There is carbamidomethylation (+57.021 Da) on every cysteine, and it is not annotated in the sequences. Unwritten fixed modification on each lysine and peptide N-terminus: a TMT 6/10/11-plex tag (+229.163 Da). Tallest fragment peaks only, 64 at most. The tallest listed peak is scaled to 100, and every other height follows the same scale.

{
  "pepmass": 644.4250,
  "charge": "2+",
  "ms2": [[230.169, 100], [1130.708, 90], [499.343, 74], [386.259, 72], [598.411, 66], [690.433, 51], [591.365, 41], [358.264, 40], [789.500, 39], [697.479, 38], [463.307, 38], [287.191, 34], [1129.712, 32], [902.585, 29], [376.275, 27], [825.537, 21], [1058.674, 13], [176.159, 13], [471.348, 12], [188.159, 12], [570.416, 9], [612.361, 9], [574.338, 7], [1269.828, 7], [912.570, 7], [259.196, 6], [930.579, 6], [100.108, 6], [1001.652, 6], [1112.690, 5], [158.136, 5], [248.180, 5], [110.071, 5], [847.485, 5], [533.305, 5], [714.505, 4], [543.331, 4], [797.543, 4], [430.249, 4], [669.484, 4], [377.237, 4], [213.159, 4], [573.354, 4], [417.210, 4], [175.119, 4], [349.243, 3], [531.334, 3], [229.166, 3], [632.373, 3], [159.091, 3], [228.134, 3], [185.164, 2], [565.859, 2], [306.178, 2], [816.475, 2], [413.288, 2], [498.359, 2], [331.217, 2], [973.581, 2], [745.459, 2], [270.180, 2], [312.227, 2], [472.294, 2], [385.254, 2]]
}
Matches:
#1 GVIVVQSK [firm, 99%]
PTMs: only the fixed ones; Chemical formula: C53[13C]8H108N12[15N]2O15; Theoretical neutral mass: 1286.8328 Da; Mass error: +2.1 ppm; Matched intensity: 73%; From protein: Vacuolar protein sorting-associated protein 26C (NEMVEDRAFT_v1g167750, A7S8I4); Position in protein: 23-30; Species: Nematostella vectensis
What each peak is:
185.16,internal-VI-CO
213.16,internal-VI
228.13,internal-VQ
230.17,intact tag
259.20,a(1)
287.19,b(1)
312.23,internal-VIV
358.26,a(2)
376.28,y(1)
386.26,b(2)
463.31,y(2)
471.35,a(3)
499.34,b(3)
570.42,a(4)
573.35,y(3)-H2O
574.34,y(3)-NH3
591.37,y(3)
598.41,b(4)
669.48,a(5)
690.43,y(4)
697.48,b(5)
789.50,y(5)
797.54,a(6)
825.54,b(6)
902.59,y(6)
912.57,b(7)
1001.65,y(7)

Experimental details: Sample source (organism): Nematostella vectensis. Sample conditions: material: decellularized mesoglea (extracellular matrix). Proteolytic enzyme: trypsin. Measurements were performed with Q Exactive as the instrument.